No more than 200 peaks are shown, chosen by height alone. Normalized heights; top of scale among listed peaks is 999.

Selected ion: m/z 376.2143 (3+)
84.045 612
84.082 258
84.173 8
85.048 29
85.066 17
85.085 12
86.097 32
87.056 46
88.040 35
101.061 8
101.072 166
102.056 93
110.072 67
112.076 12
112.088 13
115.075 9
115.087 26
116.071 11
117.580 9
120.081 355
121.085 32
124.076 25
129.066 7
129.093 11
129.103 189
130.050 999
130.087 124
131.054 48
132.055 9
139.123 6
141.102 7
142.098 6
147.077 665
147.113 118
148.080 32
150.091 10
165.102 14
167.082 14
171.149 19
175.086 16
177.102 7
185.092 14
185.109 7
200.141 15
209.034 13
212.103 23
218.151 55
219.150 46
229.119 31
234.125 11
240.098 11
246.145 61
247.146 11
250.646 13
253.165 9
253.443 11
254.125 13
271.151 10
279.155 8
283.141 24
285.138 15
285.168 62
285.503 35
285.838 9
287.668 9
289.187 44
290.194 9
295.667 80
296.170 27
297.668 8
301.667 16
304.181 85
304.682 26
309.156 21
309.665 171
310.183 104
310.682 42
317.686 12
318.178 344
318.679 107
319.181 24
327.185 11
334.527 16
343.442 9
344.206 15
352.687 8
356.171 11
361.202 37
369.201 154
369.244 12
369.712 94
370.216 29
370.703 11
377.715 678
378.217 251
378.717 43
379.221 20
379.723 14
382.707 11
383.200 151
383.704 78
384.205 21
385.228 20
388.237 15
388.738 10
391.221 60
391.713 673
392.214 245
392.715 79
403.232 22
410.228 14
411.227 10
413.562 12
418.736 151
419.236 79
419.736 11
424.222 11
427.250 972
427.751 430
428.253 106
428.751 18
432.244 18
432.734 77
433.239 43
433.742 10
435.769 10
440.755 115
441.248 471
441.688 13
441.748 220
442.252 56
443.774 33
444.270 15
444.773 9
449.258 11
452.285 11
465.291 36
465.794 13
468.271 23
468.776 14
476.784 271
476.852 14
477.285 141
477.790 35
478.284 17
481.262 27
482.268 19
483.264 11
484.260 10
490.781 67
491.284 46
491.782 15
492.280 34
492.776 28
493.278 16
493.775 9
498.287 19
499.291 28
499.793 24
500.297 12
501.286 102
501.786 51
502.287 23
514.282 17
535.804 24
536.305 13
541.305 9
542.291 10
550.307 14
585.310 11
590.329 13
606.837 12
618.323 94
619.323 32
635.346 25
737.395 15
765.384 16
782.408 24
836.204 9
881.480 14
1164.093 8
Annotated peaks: y1 at 147.08; y2 at 246.15; y4 at 492.28; b2 at 271.15; b3 at 427.25; b4 at 498.29; b5 at 635.35; b5++ at 318.18; b6 at 782.41; b6++ at 391.71; b7 at 881.48; b7++ at 441.25; b8++ at 490.78; y1-H2O at 129.07; y1-NH3 at 130.05; y2-NH3 at 229.12; b2-NH3 at 254.13; b3-NH3 at 410.23; b4-NH3 at 481.26; b5-NH3 at 618.32; b5-NH3++ at 309.67; b6-NH3 at 765.38; b6-H2O++ at 382.71; b6-NH3++ at 383.20; b7-H2O++ at 432.24; b7-NH3++ at 432.73; a1 at 87.06; AHF internal at 356.17; HFV internal at 384.21; Q-NH3 immonium at 84.05; Q immonium at 101.07; H immonium at 110.07; R-NH3 immonium at 112.09; F immonium at 120.08; Q-NH3 immonium isotope at 85.05; F immonium isotope at 121.09; y1-NH3 isotope at 131.05; y1 isotope at 148.08; y2 isotope at 247.15; b5++ isotope at 318.68; b5++ 2nd isotope at 319.18; b6-NH3++ isotope at 383.70; b6++ isotope at 392.21; b6++ 2nd isotope at 392.72; b3 isotope at 428.25; b7-NH3++ isotope at 433.24; b7-NH3++ 2nd isotope at 433.74; b7++ isotope at 441.75; b7++ 2nd isotope at 442.25; b8++ isotope at 491.28; b8++ 2nd isotope at 491.78; b5-NH3 isotope at 619.32
Rank 1: NRRAHFVVQ (very high)
Molecular formula: C49H79N19O12; Theoretical neutral mass: 1125.6156 Da; Precursor mass error: +4.9 ppm; Cleavages seen: 7 of 8; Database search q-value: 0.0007; From protein: Peptidoglycan-associated lipoprotein (pal, A0A0K2GHI1); Measured neutral mass: 1125.621 Da; Order taken from the database: N1-R2

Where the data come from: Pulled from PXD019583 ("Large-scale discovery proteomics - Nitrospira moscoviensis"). The sample derives from Nitrospira moscoviensis. Experimental condition: strain: M-1; genome: NZ_CP011801.1; material: cells; medium: NOB mineral salts medium with nitrite; setting: membrane bioreactor, steady state; extract: membrane protein fraction (DDM solubilised). Proteins were subjected to digestion with trypsin. Measured on Q Exactive.